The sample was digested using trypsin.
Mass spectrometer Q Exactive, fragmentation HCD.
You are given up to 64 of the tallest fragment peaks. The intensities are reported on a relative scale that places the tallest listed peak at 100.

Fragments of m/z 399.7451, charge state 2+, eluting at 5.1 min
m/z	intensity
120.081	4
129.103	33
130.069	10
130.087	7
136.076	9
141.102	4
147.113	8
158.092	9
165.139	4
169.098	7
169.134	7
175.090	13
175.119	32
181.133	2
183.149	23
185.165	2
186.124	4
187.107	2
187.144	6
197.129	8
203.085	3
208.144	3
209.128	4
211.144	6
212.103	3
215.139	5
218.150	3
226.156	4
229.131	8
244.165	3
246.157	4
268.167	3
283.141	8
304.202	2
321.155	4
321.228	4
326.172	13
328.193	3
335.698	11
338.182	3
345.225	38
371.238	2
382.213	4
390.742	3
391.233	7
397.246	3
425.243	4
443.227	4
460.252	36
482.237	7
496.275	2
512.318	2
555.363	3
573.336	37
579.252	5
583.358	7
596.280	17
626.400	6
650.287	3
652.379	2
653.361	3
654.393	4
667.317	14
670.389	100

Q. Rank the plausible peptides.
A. {"KPIDVAR": "99%"}

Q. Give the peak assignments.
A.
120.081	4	unassigned
129.103	33	unassigned
130.069	10	unassigned
130.087	7	unassigned
136.076	9	unassigned
141.102	4	unassigned
147.113	8	unassigned
158.092	9	y1-NH3
165.139	4	unassigned
169.098	7	unassigned
169.134	7	unassigned
175.090	13	unassigned
175.119	32	y1
181.133	2	unassigned
183.149	23	int(PI-CO)
185.165	2	unassigned
186.124	4	unassigned
187.107	2	unassigned
187.144	6	unassigned
197.129	8	unassigned
203.085	3	unassigned
208.144	3	b2-H2O
209.128	4	b2-NH3
211.144	6	int(PI)
212.103	3	unassigned
215.139	5	unassigned
218.150	3	unassigned
226.156	4	b2
229.131	8	y2-NH3
244.165	3	unassigned
246.157	4	y2
268.167	3	b5-H2O^2
283.141	8	unassigned
304.202	2	unassigned
321.155	4	unassigned
321.228	4	b3-H2O
326.172	13	int(PID)
328.193	3	unassigned
335.698	11	y6^2
338.182	3	unassigned
345.225	38	y3
371.238	2	unassigned
382.213	4	unassigned
390.742	3	parent-H2O^2
391.233	7	parent-NH3^2
397.246	3	unassigned
425.243	4	int(PIDV)
443.227	4	y4-NH3
460.252	36	y4
482.237	7	unassigned
496.275	2	int(PIDVA)
512.318	2	unassigned
555.363	3	unassigned
573.336	37	y5
579.252	5	unassigned
583.358	7	unassigned
596.280	17	unassigned
626.400	6	unassigned
650.287	3	unassigned
652.379	2	y6-H2O
653.361	3	y6-NH3
654.393	4	unassigned
667.317	14	unassigned
670.389	100	y6

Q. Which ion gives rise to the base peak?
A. The m/z 670.389 peak is y6, meaning the last 6 residues (PIDVAR), charge 1+.

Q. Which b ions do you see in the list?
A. b2.